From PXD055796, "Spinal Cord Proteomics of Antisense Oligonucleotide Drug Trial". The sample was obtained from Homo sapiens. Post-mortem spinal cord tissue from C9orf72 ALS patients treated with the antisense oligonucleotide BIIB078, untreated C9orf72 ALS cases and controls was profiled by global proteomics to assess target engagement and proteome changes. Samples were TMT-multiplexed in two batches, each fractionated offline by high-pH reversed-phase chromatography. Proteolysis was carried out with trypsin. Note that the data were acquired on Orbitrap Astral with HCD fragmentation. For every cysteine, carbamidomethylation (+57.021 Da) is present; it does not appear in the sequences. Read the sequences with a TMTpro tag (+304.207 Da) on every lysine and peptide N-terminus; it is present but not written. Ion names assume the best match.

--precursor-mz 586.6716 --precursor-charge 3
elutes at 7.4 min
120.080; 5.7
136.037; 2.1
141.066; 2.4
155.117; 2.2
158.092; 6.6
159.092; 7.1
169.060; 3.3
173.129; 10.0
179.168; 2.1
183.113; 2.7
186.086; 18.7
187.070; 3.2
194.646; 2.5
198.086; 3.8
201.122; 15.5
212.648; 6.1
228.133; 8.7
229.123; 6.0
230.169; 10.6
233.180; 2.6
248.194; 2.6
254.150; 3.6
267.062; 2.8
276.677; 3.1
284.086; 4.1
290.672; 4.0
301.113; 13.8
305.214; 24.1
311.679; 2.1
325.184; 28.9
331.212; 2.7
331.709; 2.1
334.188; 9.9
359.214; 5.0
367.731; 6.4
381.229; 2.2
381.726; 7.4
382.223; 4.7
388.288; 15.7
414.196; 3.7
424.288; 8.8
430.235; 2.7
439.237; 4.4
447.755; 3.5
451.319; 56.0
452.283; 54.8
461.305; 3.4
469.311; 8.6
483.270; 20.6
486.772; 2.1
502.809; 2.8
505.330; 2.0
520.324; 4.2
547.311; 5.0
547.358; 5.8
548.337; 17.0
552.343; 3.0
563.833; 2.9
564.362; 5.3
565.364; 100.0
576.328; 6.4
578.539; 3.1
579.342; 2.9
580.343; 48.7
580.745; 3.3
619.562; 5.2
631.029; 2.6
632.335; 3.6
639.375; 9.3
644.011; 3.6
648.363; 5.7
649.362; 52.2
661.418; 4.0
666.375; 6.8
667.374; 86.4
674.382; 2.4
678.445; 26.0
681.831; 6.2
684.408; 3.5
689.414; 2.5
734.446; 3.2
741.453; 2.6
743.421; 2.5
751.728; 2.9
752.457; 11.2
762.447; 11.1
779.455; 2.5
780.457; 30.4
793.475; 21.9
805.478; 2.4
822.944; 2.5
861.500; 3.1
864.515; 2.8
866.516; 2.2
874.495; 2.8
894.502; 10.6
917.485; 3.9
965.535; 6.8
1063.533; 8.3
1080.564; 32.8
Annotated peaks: {"120.080": "immonium F", "158.092": "internal-NA-CO", "173.129": "internal-SL-CO", "183.113": "internal-SL-H2O", "186.086": "internal-NA", "187.070": "internal-AD", "201.122": "internal-SL", "228.133": "internal-LN", "301.113": "internal-NAD", "305.214": "whole tag", "331.212": "y3-NH3++", "414.196": "internal-LNAD", "424.288": "a1", "451.319": "y1", "452.283": "b1", "548.337": "y2-NH3", "552.343": "a2", "565.364": "y2", "580.343": "b2", "639.375": "a3", "649.362": "b3-H2O", "661.418": "y3-NH3", "667.374": "b3", "678.445": "y3", "762.447": "b4-H2O", "780.457": "b4", "793.475": "y4", "864.515": "y5", "894.502": "b5", "965.535": "b6", "1063.533": "b7-NH3", "1080.564": "b7"}
First choice: FQSLNADINK
Estimated probability: 99%
Elemental formula: C66[13C]14H130N16[15N]4O23
Theoretical neutral mass: 1756.9969 Da
Explained intensity: 68%
Bonds covered: 9 of 9
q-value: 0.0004
Taxon: Homo sapiens
Observed mass: 1756.993 Da
Stretches of unproven order: none